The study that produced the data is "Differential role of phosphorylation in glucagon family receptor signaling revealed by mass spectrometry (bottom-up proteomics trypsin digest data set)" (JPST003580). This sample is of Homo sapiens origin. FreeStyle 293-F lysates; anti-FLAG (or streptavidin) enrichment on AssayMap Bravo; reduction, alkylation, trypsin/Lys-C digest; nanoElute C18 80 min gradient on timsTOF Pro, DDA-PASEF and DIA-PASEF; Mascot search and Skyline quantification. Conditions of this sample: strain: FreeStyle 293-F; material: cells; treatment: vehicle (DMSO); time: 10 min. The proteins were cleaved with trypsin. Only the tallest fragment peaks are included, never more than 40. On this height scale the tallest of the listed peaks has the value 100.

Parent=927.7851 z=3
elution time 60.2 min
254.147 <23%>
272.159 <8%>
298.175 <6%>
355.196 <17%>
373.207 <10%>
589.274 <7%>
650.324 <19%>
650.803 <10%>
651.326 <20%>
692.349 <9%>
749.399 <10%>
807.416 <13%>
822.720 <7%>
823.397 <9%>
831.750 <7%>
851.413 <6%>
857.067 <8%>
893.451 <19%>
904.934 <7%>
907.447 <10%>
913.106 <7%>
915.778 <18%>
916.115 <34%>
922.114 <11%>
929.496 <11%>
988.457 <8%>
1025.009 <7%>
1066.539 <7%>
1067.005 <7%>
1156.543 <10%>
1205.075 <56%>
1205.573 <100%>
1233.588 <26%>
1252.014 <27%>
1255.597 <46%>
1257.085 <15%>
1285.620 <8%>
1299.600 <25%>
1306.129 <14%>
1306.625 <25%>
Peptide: (+57.02)-LTTPTYGDLNHLVSATM(+15.99)SGVTTC(+57.02)LR
Probability: 0.40
Neutral mass: 2780.333 Da
Annotated peaks:
| m/z | ion |
|---|---|
| 1205.573 | y22^2 isotope |
| 1205.075 | y22^2 |
| 1255.597 | y23^2 |
| 1299.600 | y12 |
| 1306.625 | y24^2 isotope |
| 254.147 | b2-H2O |
| 650.324 | y5 |
| 893.451 | y8 |
| 355.196 | b3-H2O |
| 1306.129 | y24^2 |
| 922.114 | parent-NH3^3 |
| 373.207 | b3 |
| 749.399 | y6 |
| 1156.543 | y21^2 |
| 692.349 | b12^2 |
| 272.159 | b2 |
| 988.457 | b18^2 |
| 1066.539 | b20^2 |